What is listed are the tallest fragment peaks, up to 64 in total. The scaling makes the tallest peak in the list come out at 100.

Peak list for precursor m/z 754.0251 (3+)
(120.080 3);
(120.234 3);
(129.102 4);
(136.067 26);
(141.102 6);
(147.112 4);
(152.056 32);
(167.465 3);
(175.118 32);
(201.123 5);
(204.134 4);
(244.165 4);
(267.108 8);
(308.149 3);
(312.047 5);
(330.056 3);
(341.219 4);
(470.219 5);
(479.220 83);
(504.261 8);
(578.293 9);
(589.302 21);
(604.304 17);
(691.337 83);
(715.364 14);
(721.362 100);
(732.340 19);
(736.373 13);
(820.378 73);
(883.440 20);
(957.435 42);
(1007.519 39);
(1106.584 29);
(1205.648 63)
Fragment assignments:
- y1, 175.118
- y6, 604.304
- y7, 691.337
- y8, 820.378
- y9, 957.435
- y9 2+, 479.220
- y11 2+, 578.293
- y16 2+, 883.440
- y9-H2O 2+, 470.219
- b9-H3PO4, 1007.519
- b9-H3PO4 2+, 504.261
- b10-H3PO4, 1106.584
- b11-H3PO4, 1205.648
- b13-H3PO4 2+, 736.373
- precursor-H3PO4 3+, 721.362
- int(SL), 201.123
- int(HE), 267.108
Rank 1: S(ph)VIDLRPEDVVHESGSLGDR
Probability correct: 90%
Not ruled out: none found
Modified residues: phosphorylation on S1 | Calculated mass: 2259.0533 Da | From protein: Synaptotagmin-like protein 4 (SYTL4, Q96C24) | Taxon: Homo sapiens

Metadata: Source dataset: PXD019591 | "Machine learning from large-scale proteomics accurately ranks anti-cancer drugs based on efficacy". The sample comes from Homo sapiens. Proteomic and phosphoproteomic profiling of a panel of AML, esophageal and hepatocellular carcinoma cell lines, each grown in three independent cultures, to train a machine learning model that ranks anti-cancer drugs by efficacy. Runs are basal profiles without drug treatment. Recorded for this sample: material: cancer cell line. Protease used: trypsin. Measured on Q Exactive Plus.